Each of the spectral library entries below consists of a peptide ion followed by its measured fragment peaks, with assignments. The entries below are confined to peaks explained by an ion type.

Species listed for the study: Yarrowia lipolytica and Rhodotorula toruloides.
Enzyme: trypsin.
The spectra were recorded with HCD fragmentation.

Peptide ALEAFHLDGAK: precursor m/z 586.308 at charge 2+
1025.495,10 "b10"
987.478,93 "y9"
969.469,18 "y9-H2O"
897.436,14 "b8"
858.437,66 "y8"
787.401,52 "y7"
782.404,7 "b7"
769.390,5 "y7-H2O"
669.326,13 "b6"
640.335,52 "y6"
550.786,29 "y10++"
503.279,22 "y5"
494.244,46 "y9++"
485.237,39 "y9-H2O++"
429.722,15 "y8++"
390.193,15 "y4"
385.204,15 "b4"
314.168,30 "b3"
275.169,23 "y3"
243.131,6 "int. LE"
201.084,4 "int. EA"
185.126,55 "b2"
157.132,100 "a2"
147.111,18 "y1"
130.085,12 "y1-NH3"
129.101,10 "y1-H2O"
120.080,5 "imm(F)"
110.070,6 "imm(H)"
Probability correct: 99%

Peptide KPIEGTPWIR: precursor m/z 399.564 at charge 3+
953.510,4 "y8-H2O"
840.433,10 "y7-H2O"
626.349,29 "b6"
608.339,15 "b6-H2O"
571.334,100 "y4"
554.306,6 "y4-NH3"
525.302,28 "b5"
507.290,9 "b5-H2O"
498.254,4 "int. PIEGT"
474.281,84 "y3"
468.281,7 "b4"
457.254,5 "y3-NH3"
450.269,5 "b4-H2O"
397.208,6 "int. PIEG"
340.185,8 "int. PIE"
339.238,10 "b3"
321.227,8 "b3-H2O"
288.202,35 "y2"
286.170,77 "y4++"
284.138,12 "int. PW"
271.175,5 "y2-NH3"
256.143,6 "int. PW-CO"
226.154,9 "b2"
211.143,8 "int. PI"
183.148,17 "int. PI-CO"
175.118,19 "y1"
159.091,6 "imm(W)"
Probability correct: 99%